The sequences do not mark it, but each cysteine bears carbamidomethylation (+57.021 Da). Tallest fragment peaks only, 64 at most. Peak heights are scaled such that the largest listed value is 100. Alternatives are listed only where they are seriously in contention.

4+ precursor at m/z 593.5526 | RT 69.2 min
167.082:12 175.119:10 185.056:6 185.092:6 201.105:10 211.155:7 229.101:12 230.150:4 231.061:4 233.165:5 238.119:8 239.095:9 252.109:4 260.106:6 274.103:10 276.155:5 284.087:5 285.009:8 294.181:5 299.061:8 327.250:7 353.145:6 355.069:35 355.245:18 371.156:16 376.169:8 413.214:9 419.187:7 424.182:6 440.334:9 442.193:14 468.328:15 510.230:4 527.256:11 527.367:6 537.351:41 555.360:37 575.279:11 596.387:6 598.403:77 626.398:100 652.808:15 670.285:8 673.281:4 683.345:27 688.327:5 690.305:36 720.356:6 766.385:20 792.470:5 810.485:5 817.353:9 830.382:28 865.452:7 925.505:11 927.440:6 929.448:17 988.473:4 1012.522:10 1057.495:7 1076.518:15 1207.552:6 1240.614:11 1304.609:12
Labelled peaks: y2 = 276.155; y3 = 413.214; y4 = 527.256; y6 = 683.345; y7 = 830.382; y8 = 929.448; y9 = 1076.518; y10 = 1207.552; y11 = 1304.609; y11++ = 652.808; y12++ = 688.327; b3 = 355.245; b4 = 468.328; b5 = 555.360; b6 = 626.398; b8 = 810.485; y4-NH3 = 510.230; y7-CH4SO = 766.385; y8-CH4SO = 865.452; y9-CH4SO = 1012.522; y11-CH4SO = 1240.614; b5-H2O = 537.351; b8-H2O = 792.470; a3 = 327.250; a4 = 440.334; a5 = 527.367; a6 = 598.403; internal PS-H2O = 167.082; internal PS = 185.092; internal PM-CO = 201.105; internal PM = 229.101; internal NH = 252.109; internal SAD = 274.103; internal PSAD = 371.156; internal PMF = 376.169; internal PSADA = 442.193
Shortlist:
* RVVISAPSADAPMFVM[Oxidation]GVNHEK [99%]
Modifications: oxidation on M16 | Precursor mass error: -0.5 ppm | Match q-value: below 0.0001 | Measured neutral mass: 2370.181 Da | Stretches of unproven order: R1-V3, P7-S8, A9-D10, G17-V18, E21-K22

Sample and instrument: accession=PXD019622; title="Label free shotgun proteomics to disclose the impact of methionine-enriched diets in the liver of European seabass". The analysed material came from Dicentrarchus labrax. Experimental condition: material: liver; time: 85 days of feeding. Digestion: trypsin. The measurements were made on Q Exactive.